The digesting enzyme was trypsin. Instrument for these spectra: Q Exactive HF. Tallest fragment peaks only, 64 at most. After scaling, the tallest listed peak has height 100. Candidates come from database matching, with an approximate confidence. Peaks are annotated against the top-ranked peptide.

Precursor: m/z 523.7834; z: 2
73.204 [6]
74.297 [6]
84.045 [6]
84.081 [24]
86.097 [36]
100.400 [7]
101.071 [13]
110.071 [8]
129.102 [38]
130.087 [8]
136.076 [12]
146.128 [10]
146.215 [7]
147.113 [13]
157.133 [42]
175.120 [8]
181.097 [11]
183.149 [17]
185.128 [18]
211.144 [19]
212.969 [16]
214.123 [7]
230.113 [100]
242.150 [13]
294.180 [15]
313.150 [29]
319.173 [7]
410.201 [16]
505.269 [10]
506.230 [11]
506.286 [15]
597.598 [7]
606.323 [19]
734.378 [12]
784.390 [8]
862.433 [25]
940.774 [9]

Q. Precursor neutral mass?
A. 1045.552 Da, obtained as 2 × (m/z − 1.00728).

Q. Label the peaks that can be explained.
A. Q-NH3 immonium 84.045, L/I immonium 86.097, Q immonium 101.071, a2 157.133, y1 175.120, b2 185.128, b3 242.150, y3 319.173, y5 505.269, y6 606.323, y7 734.378, y9 862.433

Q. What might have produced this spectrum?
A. ALGAQTSVGSR
Assignment confidence: 99%
Close rivals: none found

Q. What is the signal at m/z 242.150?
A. It is b3 at m/z 242.150: the first 3 residues (ALG), charge 1+.

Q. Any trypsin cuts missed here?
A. Missed cleavages: none.